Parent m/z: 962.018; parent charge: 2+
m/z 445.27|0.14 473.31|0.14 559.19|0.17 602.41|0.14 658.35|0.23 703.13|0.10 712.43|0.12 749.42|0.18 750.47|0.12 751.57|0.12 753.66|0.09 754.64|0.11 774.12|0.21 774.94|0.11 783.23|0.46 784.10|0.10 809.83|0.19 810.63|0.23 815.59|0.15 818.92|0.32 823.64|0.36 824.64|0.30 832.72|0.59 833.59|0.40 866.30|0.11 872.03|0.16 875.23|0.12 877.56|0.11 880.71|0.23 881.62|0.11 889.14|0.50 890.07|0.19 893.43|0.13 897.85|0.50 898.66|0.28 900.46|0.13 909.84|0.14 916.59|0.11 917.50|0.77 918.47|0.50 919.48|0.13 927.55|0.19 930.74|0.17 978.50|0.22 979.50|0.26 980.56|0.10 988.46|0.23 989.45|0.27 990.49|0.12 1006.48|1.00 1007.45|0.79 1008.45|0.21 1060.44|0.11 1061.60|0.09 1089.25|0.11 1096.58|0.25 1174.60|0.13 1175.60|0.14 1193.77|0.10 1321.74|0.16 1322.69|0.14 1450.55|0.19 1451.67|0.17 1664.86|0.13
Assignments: y4 473.31, y5 602.41, y6 749.42, y8 917.50, y10 1193.77, y15²⁺ 897.85, b7 893.43, b8 1006.48, b10 1174.60, b11 1321.74, b12 1450.55, b14²⁺ 832.72, b15²⁺ 889.14, y8-NH3 900.46, y10-H2O 1175.60, b6-H2O 712.43, b8-H2O 988.46, b8-NH3 989.45, y13²⁺ or b13²⁺ 783.23, y8 isotope 918.47, b8-NH3 isotope 990.49, b8 isotope 1007.45, b11 isotope 1322.69, b12 isotope 1451.67
Match: EKTTNRYLPAFENVLK
ID confidence: confident
Molecular formula: C87H139N23O26
Calculated mass: 1922.0262 Da
Intensity explained: 52%
Bonds covered: 9 of 15
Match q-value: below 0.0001
Order taken from the database: K2-R6, P9-A10, N13-V14

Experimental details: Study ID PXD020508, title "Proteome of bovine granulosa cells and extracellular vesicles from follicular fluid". The sample was obtained from Bos taurus. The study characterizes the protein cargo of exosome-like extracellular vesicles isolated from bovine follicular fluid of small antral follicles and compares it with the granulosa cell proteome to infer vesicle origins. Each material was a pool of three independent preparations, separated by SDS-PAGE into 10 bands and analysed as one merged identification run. Sample details: material: granulosa cells; setting: small antral follicles 3-6 mm; extract: SDS-PAGE 10 bands, in-gel trypsin digest. Digestion of the proteins employed trypsin. The instrument used was LTQ Orbitrap Velos. MS2 resolution: low (0.5 m/z tolerance).